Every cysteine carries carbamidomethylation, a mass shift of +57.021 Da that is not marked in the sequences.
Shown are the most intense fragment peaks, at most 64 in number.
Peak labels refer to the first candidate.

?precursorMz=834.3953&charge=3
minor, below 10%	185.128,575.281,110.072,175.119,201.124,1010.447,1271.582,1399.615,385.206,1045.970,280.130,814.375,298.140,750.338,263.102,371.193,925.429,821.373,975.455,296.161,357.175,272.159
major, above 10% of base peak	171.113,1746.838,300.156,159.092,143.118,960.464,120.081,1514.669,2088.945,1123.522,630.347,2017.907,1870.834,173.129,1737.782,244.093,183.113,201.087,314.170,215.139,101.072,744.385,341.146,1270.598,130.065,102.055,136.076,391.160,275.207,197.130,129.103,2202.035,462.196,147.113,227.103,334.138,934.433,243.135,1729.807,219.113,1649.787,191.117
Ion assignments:
147.11 y1 +K
275.21 y2 +K
630.35 y5 +PEE
744.39 y6 +N
960.46 y8 +SE
1123.52 y9 +Y
1270.60 y10 +F
1514.67 y12 +DE
814.38 y13++ +I
1870.83 y15 +DQ
2017.91 y16 +F
2088.95 y17 +A
2202.04 y18 +I
171.11 b2 +VA
300.16 b3 +E
129.10 y1-H2O
1737.78 y14-H2O
143.12 a2
272.16 a3
185.13 internal IA
191.12 internal AF-CO
201.09 internal AE
215.14 internal EI-CO
219.11 internal AF
227.10 internal PE
243.14 internal EI
244.09 internal DQ
263.10 internal FD
296.16 internal AEI-H2O
314.17 internal AEI
334.14 internal AFD
341.15 internal ENP
357.18 internal DQI
385.21 internal AEIA
391.16 internal FDQ
462.20 internal AFDQ
101.07 imm. Q
102.06 imm. E
120.08 imm. F
136.08 imm. Y
Likeliest peptide: VAEIAFDQIDEFYSENPEEKK
Match confidence: firm, 99%
Modifications: none
Chemical formula: C112H165N25O40
Theoretical neutral mass: 2500.1646 Da
Source protein: DUF4201 domain-containing protein (Tb11.02.0210, Q386P9)
Organism: Trypanosoma brucei
Observed mass: 2500.164 Da
Stretches of unproven order: V1-A2, D7-Q8, D10-E11, S14-E15, P17-E19

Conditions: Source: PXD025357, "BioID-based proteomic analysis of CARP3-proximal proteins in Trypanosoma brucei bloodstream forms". Sample organism: Trypanosoma brucei. Recorded for this sample: material: cells; time: bloodstream form. The protease here was trypsin. Source instrument: Q Exactive. Processing: isotope clusters collapsed and converted to charge 1; other peaks left as measured.